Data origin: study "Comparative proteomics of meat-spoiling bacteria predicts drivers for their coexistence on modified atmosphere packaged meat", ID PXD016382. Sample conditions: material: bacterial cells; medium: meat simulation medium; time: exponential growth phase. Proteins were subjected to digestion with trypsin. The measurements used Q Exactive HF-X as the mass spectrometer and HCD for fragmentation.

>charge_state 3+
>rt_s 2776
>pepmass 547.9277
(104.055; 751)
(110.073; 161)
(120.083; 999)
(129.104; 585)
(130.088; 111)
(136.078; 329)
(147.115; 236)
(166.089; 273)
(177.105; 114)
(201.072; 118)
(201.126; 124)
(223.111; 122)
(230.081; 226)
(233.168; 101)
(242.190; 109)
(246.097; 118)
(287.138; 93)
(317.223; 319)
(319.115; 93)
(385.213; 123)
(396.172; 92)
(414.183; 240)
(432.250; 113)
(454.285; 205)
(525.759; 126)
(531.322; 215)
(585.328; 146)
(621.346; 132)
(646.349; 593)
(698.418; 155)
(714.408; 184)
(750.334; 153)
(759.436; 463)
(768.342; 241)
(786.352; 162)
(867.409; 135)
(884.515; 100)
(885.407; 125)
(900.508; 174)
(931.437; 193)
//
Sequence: MN(+0.98)NM(+15.99)SYSVLMHGLK
Estimated confidence: about even
Other candidates: M(+15.99)N(+0.98)NMSYSVLMHGLK (less likely); MNN(+0.98)MSYSVLM(+15.99)HGLK (less likely)
The fragments leave the site open.
Observed mass: 1640.761 Da
Assignments under the best match:
104.055: M immonium
129.104: y1-18
136.078: Y immonium
317.223: y3
147.115: y1
454.285: y4
110.073: H immonium
698.418: y6
585.328: y5
130.088: y1-17
242.190: y2-18
884.515: y8